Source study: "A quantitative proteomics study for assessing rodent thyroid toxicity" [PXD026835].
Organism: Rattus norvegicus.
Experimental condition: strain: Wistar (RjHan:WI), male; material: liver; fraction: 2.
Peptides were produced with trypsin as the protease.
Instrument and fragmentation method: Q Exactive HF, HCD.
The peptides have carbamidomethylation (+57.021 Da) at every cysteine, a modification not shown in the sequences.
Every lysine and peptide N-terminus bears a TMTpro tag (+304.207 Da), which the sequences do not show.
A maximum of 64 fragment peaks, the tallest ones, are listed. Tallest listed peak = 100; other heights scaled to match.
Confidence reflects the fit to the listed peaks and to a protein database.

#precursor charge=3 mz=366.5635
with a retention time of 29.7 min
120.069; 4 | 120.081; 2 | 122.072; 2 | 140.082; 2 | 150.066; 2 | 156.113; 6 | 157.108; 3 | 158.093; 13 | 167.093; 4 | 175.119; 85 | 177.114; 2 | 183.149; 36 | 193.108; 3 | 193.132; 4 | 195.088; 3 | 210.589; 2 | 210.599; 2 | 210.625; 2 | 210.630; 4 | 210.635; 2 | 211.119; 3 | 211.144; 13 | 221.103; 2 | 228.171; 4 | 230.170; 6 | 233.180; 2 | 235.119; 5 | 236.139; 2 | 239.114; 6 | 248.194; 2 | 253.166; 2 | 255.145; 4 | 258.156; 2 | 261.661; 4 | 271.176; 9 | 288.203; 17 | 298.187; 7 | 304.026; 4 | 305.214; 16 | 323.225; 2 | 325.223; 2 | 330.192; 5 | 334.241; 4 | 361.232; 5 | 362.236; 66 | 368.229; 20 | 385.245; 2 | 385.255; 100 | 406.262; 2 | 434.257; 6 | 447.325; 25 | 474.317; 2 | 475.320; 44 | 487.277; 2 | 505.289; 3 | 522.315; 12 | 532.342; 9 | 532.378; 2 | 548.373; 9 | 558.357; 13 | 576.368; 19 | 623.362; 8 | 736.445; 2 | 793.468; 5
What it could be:
1) GLTHPIR (prob. 99%)
Modified residues: only the fixed ones
Monoisotopic mass: 1096.6678 Da
Error: +0.8 ppm
Measured neutral mass: 1096.669 Da
Ion assignments:
120.069; 4 "none" | 120.081; 2 "none" | 122.072; 2 "none" | 140.082; 2 "none" | 150.066; 2 "none" | 156.113; 6 "none" | 157.108; 3 "y_1-H2O+" | 158.093; 13 "y_1-NH3+" | 167.093; 4 "none" | 175.119; 85 "y_1+" | 177.114; 2 "none" | 183.149; 36 "internal PI-CO" | 193.108; 3 "none" | 193.132; 4 "y_3++" | 195.088; 3 "none" | 210.589; 2 "none" | 210.599; 2 "none" | 210.625; 2 "none" | 210.630; 4 "none" | 210.635; 2 "none" | 211.119; 3 "internal TH-CO" | 211.144; 13 "internal PI" | 221.103; 2 "internal TH-H2O" | 228.171; 4 "none" | 230.170; 6 "none" | 233.180; 2 "none" | 235.119; 5 "internal HP" | 236.139; 2 "none" | 239.114; 6 "internal TH" | 248.194; 2 "none" | 253.166; 2 "none" | 255.145; 4 "none" | 258.156; 2 "none" | 261.661; 4 "y_4++" | 271.176; 9 "y_2-NH3+" | 288.203; 17 "y_2+" | 298.187; 7 "none" | 304.026; 4 "none" | 305.214; 16 "tag ion" | 323.225; 2 "none" | 325.223; 2 "none" | 330.192; 5 "none" | 334.241; 4 "a_1+" | 361.232; 5 "none" | 362.236; 66 "b_1+" | 368.229; 20 "y_3-NH3+" | 385.245; 2 "none" | 385.255; 100 "y_3+" | 406.262; 2 "none" | 434.257; 6 "none" | 447.325; 25 "a_2+" | 474.317; 2 "none" | 475.320; 44 "b_2+" | 487.277; 2 "none" | 505.289; 3 "y_4-NH3+" | 522.315; 12 "y_4+" | 532.342; 9 "none" | 532.378; 2 "none" | 548.373; 9 "a_3+" | 558.357; 13 "b_3-H2O+" | 576.368; 19 "b_3+" | 623.362; 8 "y_5+" | 736.445; 2 "y_6+" | 793.468; 5 "none"